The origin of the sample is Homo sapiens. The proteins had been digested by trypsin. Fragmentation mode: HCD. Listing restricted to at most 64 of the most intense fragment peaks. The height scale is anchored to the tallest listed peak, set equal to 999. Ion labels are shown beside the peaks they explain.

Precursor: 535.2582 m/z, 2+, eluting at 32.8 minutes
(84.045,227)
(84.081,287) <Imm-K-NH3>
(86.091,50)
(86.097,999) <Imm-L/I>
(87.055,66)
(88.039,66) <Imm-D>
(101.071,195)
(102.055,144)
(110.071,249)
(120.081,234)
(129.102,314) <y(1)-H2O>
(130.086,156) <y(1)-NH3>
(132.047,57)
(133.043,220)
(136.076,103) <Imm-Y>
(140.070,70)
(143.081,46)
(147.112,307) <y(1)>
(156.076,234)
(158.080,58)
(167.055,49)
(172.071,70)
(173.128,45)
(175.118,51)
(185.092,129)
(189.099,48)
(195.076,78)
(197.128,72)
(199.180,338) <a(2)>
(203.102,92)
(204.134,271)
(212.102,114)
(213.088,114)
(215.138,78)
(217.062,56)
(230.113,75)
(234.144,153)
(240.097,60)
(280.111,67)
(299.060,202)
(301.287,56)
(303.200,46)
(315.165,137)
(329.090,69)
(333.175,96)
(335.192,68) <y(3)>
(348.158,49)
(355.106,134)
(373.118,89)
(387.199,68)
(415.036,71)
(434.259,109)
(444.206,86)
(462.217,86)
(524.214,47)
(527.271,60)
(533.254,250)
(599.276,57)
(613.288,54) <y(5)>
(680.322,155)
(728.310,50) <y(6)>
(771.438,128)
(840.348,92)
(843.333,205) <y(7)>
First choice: LIDDYDSTK
Estimated probability: 99%
Formula: C46H72N10O19
Calculated monoisotopic mass: 1068.4975 Da
Precursor error: +4.0 ppm
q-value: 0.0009
From protein: Secretogranin-3 (SCG3, Q8WXD2)
Observed mass: 1068.502 Da